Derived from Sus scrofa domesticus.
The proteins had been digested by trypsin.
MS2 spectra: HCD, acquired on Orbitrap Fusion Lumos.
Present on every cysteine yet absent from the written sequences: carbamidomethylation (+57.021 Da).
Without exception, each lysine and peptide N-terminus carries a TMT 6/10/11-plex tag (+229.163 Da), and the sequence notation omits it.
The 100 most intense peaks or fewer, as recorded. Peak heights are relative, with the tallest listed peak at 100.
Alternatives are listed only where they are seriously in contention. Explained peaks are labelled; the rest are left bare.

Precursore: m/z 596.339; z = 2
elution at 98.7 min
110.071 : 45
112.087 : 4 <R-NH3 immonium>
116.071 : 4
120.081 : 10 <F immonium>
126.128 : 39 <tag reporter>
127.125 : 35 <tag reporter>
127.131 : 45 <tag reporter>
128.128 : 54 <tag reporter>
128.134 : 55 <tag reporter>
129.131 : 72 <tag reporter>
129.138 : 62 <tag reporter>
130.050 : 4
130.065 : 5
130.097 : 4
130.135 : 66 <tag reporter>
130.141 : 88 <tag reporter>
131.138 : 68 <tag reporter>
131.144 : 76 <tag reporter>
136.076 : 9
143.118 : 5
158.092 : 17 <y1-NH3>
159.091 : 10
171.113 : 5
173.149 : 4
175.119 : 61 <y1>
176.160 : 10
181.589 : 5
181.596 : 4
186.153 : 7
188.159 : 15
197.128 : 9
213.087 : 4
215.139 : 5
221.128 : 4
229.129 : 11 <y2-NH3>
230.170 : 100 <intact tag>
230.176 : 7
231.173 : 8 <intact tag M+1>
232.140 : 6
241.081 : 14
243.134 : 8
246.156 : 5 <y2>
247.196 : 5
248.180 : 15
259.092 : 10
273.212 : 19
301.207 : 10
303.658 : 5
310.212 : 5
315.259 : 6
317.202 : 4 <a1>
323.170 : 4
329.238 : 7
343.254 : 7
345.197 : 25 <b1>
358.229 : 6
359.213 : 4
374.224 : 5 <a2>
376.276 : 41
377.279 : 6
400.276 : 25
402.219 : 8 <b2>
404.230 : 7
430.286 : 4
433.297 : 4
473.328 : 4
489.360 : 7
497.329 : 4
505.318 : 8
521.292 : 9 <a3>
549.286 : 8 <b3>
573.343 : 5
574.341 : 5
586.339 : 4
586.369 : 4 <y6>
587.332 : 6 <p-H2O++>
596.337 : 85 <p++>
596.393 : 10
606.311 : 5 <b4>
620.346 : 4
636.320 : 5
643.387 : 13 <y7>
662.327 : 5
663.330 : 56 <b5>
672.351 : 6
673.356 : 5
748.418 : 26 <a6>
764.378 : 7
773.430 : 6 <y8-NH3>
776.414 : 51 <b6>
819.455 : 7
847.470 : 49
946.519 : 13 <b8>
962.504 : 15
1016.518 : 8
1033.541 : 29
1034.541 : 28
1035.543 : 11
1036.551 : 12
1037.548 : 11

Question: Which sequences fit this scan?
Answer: DGFGGLAVAR
Reliability: confident, 99%
Runners-up: none found

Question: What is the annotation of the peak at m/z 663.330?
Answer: m/z 663.330, ion b5, the first 5 residues (DGFGG), charge 1+.

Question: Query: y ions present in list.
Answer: y1, y2, y6 and y7.

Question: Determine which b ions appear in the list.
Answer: b1, b2, b3, b4, b5, b6 and b8.

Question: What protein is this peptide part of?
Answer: Far upstream element binding protein 3 (FUBP3, A0A8D1EQ16), residues 424 to 433.